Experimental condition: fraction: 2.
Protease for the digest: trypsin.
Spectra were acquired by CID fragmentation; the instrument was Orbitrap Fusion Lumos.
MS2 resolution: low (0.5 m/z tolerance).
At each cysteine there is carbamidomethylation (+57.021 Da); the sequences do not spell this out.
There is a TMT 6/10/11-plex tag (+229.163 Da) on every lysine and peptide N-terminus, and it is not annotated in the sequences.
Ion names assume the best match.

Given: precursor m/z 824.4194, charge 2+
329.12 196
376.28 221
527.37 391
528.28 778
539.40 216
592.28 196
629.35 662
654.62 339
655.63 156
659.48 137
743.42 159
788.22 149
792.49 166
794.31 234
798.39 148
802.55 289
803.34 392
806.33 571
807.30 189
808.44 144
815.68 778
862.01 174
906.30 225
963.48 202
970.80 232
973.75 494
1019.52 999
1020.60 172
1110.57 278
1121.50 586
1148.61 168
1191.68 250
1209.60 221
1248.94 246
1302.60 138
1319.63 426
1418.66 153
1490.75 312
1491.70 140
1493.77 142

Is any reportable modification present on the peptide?
Modifications to report: none.

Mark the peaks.
y8 = 1019.52, y11 = 1319.63, b1 = 329.12, b4 = 629.35, b5 = 743.42, b7 = 963.48, b8 = 1110.57, b9 = 1209.60, y11-NH3 = 1302.60, y10 or b9-H2O = 1191.68, prec-H2O++ = 815.68, y8 isotope = 1020.60

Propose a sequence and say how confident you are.
#1 VQGDNYGFVTYR - 99%

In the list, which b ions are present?
b1, b4, b5, b7, b8 and b9.

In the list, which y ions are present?
y8 and y11.

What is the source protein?
Peroxisome proliferator-activated receptor gamma coactivator-related protein 1 (PPRC1, Q5VV67), residues 1578 to 1589.

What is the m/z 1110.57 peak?
m/z 1110.57 is b8: the first 8 residues (VQGDNYGF), charge 1+.